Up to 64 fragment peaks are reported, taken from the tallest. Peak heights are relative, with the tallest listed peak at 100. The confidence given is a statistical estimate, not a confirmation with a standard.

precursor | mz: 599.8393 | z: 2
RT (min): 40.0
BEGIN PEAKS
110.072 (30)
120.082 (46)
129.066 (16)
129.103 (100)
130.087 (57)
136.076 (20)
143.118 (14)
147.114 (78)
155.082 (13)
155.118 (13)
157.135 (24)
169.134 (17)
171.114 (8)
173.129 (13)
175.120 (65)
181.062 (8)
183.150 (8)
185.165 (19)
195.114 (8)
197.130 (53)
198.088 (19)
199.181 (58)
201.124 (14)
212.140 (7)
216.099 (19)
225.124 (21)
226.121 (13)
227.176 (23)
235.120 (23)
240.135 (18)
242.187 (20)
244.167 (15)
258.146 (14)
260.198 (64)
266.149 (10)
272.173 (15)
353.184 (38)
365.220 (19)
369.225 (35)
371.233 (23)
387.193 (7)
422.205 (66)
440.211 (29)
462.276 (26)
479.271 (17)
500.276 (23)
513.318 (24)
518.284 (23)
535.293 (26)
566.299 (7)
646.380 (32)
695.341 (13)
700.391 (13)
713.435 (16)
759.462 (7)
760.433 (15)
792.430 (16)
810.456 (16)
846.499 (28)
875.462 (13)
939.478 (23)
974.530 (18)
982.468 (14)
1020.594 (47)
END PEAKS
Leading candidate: (pyro)-QIQSLKEEIK
Estimated confidence: secure
Lower-ranked matches: none in contention
Mods: cyclisation to pyroglutamate on the N-terminus
Formula: C53H91N13O18
Calculated monoisotopic mass: 1197.6605 Da
Error: +3.0 ppm
Backbone bonds with an ion: 7 of 9
Source protein: Unconventional myosin-Vc (MYO5C, Q9NQX4)
Position in protein: 1025-1034
Measured neutral mass: 1197.664 Da
Assignments:
mz,ion
129.103,y1-H2O
147.114,y1
422.205,b4-H2O
260.198,y2
130.087,y1-NH3
197.130,a2
353.184,b3
646.380,y5
440.211,b4
846.499,y7
535.293,b5-H2O
939.478,b8
518.284,y4
371.233,y3-H2O
500.276,y4-H2O
225.124,b2
242.187,y2-H2O
479.271,y8-NH3^2+
792.430,b7-H2O
759.462,y6

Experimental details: Biological source: Homo sapiens. Digestion was done with trypsin. The fragments were produced by HCD.